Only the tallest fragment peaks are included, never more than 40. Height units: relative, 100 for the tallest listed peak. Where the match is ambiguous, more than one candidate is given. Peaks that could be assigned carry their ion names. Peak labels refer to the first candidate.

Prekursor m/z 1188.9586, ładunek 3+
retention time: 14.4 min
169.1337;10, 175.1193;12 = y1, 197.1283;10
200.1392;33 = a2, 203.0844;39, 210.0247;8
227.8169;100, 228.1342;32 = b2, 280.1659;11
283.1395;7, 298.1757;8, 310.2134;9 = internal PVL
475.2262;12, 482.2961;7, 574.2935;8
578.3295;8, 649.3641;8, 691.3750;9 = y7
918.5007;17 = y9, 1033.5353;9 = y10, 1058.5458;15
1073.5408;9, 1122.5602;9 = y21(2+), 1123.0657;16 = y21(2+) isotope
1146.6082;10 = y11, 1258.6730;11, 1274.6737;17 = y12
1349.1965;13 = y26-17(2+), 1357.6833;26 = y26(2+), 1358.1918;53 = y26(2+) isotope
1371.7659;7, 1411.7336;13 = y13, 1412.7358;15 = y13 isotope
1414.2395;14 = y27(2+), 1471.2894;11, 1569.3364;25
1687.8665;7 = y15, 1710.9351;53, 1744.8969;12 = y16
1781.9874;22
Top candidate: NLSNPVLLGSNLVVGDLDGYLHQIDLNSGTTLGR
Certainty: 90%
Calculated monoisotopic mass: 3563.8584 Da
Share of listed intensity explained: 46%
Bonds covered: 13 of 33

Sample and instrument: The digesting enzyme was trypsin. Note that the instrument was Orbitrap Exploris 240.